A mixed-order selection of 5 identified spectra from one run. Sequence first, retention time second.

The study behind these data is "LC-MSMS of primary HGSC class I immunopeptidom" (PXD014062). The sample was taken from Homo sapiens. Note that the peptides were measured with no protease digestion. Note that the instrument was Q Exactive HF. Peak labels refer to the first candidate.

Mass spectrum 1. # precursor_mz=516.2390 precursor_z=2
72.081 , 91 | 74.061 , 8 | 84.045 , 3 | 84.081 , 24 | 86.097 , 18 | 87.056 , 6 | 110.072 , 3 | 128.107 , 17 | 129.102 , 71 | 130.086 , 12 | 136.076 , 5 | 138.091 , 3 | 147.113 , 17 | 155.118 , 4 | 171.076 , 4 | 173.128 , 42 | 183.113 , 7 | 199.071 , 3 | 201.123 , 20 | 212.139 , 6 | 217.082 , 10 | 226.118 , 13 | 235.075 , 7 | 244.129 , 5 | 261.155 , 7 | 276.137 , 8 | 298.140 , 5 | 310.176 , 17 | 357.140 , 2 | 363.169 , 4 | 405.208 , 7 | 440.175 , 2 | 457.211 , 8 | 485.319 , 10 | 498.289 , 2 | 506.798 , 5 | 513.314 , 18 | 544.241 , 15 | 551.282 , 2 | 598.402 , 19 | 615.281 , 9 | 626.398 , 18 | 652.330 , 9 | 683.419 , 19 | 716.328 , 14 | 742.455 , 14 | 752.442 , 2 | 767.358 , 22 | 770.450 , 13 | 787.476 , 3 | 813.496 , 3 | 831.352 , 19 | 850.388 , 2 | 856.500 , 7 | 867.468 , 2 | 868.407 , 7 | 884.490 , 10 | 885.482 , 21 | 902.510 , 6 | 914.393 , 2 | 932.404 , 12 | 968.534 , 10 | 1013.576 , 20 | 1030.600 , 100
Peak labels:
- 310.176: y2
- 457.211: y3
- 544.241: y4
- 615.281: y5
- 716.328: y6
- 831.352: y7
- 932.404: y8
- 201.123: b2
- 850.388: b8
- 551.282: y5-CH4SO
- 652.330: y6-CH4SO
- 767.358: y7-CH4SO
- 868.407: y8-CH4SO
- 914.393: y8-H2O
- 183.113: b2-H2O
- 298.140: b3-H2O
- 173.128: a2
- 363.169: int SM[Oxidation]K
- 72.081: imm(V)
- 74.061: imm(T)
- 84.081: imm(K-NH3)
- 136.076: imm(Y)
Putative peptide: VTDTASM[Oxidation]KY
Est. probability: 0.99
Likely also present: RVGTVIGSNK (2+), giving y1 147.113, y2 261.155, y4 405.208, b5 513.314, b6 626.398, b7 683.419, b8 770.450, b9 884.490
RT (min): 24.5

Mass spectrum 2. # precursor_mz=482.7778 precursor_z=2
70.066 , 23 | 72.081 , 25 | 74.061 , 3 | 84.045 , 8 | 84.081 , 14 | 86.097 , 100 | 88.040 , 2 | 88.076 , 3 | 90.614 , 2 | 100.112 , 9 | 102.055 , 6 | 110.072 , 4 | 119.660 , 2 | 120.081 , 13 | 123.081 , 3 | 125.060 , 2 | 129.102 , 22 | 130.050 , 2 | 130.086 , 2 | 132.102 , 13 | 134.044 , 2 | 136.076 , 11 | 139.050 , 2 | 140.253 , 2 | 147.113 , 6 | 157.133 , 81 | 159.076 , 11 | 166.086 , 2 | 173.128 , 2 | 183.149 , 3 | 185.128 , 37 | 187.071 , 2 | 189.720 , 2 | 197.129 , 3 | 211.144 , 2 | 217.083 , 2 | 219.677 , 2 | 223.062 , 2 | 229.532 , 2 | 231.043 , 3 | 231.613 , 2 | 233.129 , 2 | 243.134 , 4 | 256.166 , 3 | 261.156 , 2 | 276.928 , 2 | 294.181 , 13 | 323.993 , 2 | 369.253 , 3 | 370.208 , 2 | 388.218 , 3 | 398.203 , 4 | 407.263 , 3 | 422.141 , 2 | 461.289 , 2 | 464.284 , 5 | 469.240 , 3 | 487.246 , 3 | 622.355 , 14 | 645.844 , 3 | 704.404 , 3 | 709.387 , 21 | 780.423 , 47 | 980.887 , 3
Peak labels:
- 147.113: y1
- 294.181: y2
- 407.263: y3
- 464.284: y4
- 622.355: y6
- 709.387: y7
- 780.423: y8
- 185.128: b2
- 256.166: b3
- 129.102: y1-H2O
- 130.086: y1-NH3
- 157.133: a2
- 159.076: int AS
- 74.061: imm(T)
- 84.081: imm(K-NH3)
- 86.097: imm(L/I)
- 120.081: imm(F)
Putative peptide: ALASGTGLFK
Est. probability: 0.99
RT (min): 41.9

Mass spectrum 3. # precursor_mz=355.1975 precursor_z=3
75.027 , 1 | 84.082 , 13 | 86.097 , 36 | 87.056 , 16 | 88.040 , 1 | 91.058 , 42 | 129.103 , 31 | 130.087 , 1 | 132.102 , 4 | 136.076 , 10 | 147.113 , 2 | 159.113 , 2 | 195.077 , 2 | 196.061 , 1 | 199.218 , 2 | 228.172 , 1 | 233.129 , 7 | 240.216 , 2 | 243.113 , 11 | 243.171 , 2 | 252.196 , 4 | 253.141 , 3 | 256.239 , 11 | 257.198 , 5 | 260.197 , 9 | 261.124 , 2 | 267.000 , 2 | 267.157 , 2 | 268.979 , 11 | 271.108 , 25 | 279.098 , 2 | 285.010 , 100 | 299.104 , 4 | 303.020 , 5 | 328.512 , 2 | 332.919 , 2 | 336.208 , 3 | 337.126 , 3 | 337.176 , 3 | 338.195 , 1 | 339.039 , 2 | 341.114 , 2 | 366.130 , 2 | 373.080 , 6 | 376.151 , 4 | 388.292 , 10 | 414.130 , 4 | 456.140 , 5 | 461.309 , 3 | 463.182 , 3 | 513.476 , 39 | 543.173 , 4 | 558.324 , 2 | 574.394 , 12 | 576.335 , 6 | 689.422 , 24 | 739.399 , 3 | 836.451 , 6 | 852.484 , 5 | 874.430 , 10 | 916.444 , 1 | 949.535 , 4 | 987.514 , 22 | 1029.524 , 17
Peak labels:
- 132.102: y1
- 260.197: y2
- 388.292: y3
- 574.394: y5
- 689.422: y6
- 852.484: y7
- 949.535: y8
- 243.171: y2-NH3
- 336.208: y6-H2O²⁺
- 195.077: b2-NH3
- 87.056: a1
- 366.130: int YDS
- 376.151: int PYD
- 463.182: int PYDS
- 84.082: imm(K-NH3)
- 86.097: imm(L/I)
- 88.040: imm(D)
- 136.076: imm(Y)
Putative peptide: NPYDSVKKI
Est. probability: 0.99
RT (min): 32.6

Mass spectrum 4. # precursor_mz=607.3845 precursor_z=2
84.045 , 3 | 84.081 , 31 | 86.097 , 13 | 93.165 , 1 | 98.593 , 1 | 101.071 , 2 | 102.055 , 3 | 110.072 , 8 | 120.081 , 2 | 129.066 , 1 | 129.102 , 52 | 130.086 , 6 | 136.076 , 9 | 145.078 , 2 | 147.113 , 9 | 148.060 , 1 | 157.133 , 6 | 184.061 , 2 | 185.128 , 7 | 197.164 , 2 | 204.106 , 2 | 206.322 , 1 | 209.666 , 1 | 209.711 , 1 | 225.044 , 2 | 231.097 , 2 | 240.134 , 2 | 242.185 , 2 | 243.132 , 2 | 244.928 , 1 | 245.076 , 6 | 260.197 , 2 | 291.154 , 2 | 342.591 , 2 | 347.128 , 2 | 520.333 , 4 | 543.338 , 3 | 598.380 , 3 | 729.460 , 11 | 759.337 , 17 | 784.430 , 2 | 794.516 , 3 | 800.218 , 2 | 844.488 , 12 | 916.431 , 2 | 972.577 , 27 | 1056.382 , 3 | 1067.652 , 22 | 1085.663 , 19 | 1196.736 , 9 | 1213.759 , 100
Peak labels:
- 147.113: y1
- 260.197: y2
- 729.460: y6
- 844.488: y7
- 972.577: y8
- 1085.663: y9
- 543.338: y9²⁺
- 242.185: b2
- 1067.652: b9
- 129.102: y1-H2O
- 130.086: y1-NH3
- 598.380: precursor-H2O²⁺
- 1213.759: precursor
- 84.045: imm(E-H2O)
- 84.081: imm(K-NH3)
- 86.097: imm(L/I)
- 102.055: imm(E)
Putative peptide: KLKDAREILK
Est. probability: 0.99
RT (min): 29.2

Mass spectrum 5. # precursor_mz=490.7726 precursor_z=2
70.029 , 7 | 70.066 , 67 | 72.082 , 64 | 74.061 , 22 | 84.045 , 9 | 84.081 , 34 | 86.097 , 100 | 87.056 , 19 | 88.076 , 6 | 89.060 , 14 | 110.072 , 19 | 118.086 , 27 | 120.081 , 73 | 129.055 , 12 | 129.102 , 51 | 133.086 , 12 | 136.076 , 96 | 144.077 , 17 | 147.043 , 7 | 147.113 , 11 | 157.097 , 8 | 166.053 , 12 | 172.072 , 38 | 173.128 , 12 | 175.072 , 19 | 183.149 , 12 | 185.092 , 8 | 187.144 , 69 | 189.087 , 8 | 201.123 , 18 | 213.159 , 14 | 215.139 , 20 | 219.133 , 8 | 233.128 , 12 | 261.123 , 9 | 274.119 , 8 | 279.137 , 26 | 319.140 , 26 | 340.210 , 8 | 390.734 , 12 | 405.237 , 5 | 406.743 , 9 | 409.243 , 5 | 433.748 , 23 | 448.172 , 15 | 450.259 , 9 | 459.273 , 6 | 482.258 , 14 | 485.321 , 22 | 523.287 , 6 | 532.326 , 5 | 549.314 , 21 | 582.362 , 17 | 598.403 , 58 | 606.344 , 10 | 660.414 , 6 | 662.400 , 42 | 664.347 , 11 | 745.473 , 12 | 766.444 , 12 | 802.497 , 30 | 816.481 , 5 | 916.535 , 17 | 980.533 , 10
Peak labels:
- 118.086: y1
- 549.314: y4
- 662.400: y5
- 405.237: y6²⁺
- 433.748: y7²⁺
- 172.072: b2
- 319.140: b3
- 485.321: y4-CH4SO
- 598.403: y5-CH4SO
- 745.473: y6-CH4SO
- 802.497: y7-CH4SO
- 87.056: a1
- 144.077: a2
- 482.258: precursor-NH3²⁺
- 980.533: precursor
- 72.082: imm(V)
- 84.081: imm(K-NH3)
- 86.097: imm(L/I)
- 120.081: imm(F)
Putative peptide: NGFLM[Oxidation]RKV
Est. probability: 0.99
RT (min): 33.4